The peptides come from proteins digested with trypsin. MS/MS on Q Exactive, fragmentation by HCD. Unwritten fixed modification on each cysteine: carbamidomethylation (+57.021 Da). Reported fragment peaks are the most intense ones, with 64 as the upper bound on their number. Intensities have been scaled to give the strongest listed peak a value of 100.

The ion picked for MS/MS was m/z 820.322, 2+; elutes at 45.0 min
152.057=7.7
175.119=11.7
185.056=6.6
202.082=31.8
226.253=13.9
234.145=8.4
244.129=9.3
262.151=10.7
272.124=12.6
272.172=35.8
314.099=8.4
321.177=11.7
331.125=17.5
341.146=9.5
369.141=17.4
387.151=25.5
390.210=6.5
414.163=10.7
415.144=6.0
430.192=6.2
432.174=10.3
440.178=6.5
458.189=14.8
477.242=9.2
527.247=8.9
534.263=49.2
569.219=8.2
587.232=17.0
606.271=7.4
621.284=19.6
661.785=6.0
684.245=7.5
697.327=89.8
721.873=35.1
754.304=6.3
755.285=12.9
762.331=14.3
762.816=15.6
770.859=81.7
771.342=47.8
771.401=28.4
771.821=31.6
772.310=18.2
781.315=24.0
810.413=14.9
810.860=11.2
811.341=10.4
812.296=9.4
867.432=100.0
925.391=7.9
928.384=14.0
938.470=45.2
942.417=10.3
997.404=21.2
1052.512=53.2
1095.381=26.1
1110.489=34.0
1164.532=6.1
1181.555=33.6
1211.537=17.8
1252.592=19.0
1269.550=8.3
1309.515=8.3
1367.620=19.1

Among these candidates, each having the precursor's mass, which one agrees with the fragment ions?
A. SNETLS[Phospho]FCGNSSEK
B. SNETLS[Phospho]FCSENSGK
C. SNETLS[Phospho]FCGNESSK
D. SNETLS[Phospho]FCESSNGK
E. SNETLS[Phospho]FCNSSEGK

SNETLS[Phospho]FCGNESSK (C). Match counts for b and y ions: 8 for A, 8 for B, 10 for C, 8 for D and 8 for E.

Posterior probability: 0.99
Ion assignments: y2 (234.145); y3 (321.177); y6 (621.284); y7 (781.315); y8 (928.384); y9 (1095.381); y11 (1309.515); b2 (202.082); b3 (331.125); b4 (432.174); y9-H3PO4 (997.404); y10-H3PO4 (1110.489); y11-H3PO4 (1211.537); y11-H3PO4++ (606.271); b2-NH3 (185.056); b3-NH3 (314.099); b4-H2O (414.163); b4-NH3 (415.144); b5-H2O (527.247)